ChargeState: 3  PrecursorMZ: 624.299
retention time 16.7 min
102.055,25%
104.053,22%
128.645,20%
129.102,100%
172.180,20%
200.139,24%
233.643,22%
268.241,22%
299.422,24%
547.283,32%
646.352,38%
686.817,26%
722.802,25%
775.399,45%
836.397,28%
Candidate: AKVEAYTDSMEVDEKR [strong]
Mods: none
Formula: C78H127N21O30S
Calculated monoisotopic mass: 1869.8778 Da
Backbone bonds with an ion: 5 of 15
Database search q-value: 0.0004
Organism: Eubacterium maltosivorans
Measured neutral mass: 1869.875 Da
Ions assigned:
y6: 775.399
y5: 646.352
y4: 547.283
y14 2+: 836.397
y11 2+: 686.817
imm(E): 102.055
b2: 200.139
imm(M): 104.053

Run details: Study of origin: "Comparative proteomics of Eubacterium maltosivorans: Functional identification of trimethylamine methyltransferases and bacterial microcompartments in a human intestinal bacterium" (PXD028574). Sampled organism(s): Eubacterium maltosivorans. Eubacterium maltosivorans, a human gut bacterium, was grown on different quaternary amines (carnitine, choline, betaine) and a further condition to identify proteins such as trimethylamine methyltransferases and bacterial microcompartment proteins involved in their degradation. Each condition was done in two biological replicates and analysed by shotgun proteomics. The digesting enzyme was trypsin. The instrument in this experiment was Orbitrap Exploris 480; ions were fragmented by HCD.